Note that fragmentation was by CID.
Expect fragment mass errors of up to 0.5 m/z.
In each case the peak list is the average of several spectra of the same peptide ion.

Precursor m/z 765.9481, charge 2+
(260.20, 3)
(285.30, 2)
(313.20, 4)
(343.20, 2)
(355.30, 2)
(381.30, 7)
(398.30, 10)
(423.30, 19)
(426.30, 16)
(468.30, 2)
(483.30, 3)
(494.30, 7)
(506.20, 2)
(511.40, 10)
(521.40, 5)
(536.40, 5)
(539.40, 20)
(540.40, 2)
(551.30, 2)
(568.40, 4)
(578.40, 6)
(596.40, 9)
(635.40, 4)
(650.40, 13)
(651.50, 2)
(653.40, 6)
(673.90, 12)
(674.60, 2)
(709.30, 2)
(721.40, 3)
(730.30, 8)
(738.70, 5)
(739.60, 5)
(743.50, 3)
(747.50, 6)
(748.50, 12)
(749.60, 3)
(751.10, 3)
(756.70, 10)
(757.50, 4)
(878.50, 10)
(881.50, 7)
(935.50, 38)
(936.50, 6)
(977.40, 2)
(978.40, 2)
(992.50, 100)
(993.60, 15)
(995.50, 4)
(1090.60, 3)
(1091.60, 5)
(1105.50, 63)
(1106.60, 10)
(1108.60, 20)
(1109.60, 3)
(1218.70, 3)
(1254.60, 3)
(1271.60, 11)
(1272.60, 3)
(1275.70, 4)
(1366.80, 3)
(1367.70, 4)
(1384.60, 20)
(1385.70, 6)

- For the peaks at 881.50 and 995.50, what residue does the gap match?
  A difference of 114.00 is observed; it matches asparagine (N), residue mass 114.04.

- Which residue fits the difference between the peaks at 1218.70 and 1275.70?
  The residue mass of glycine (G) is 57.02, which matches the gap of 57.00.

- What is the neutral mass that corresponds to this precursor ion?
  Mass (neutral) 1529.882 Da, computed as (m/z − 1.00728) × 2.

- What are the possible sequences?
  LAAGILGGLDNIYIK
Assignment confidence: very strong, 99%
Other possibilities: none in contention

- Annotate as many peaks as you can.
  260.20  y2
285.30  a4
313.20  b4
398.30  a5
423.30  y3
426.30  b5
468.30  y8++
511.40  a6
521.40  b6-H2O
536.40  y4
539.40  b6
540.40  b6 iso1
568.40  a7
578.40  b7-H2O
596.40  b7
635.40  b8-H2O
650.40  y5
651.50  y5 iso1
653.40  b8
673.90  y13++
747.50  y6-H2O
748.50  b9-H2O
749.60  b9-H2O iso1
756.70  prec-H2O++
878.50  y7
881.50  b10
935.50  y8
936.50  y8 iso1
992.50  y9
993.60  y9 iso1
995.50  b11
1090.60  b12-H2O
1091.60  b12-NH3
1105.50  y10
1106.60  y10 iso1
1108.60  b12
1109.60  b12 iso1
1218.70  y11
1254.60  b13-NH3
1271.60  b13
1272.60  b13 iso1
1275.70  y12
1366.80  b14-H2O
1367.70  b14-NH3

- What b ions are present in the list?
  b4, b5, b6, b7, b8, b10, b11, b12 and b13.

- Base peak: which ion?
  At m/z 992.50: y9, corresponding to the last 9 residues (GGLDNIYIK), charge 1+.

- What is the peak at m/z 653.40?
  m/z 653.40 is b8: the first 8 residues (LAAGILGG), charge 1+.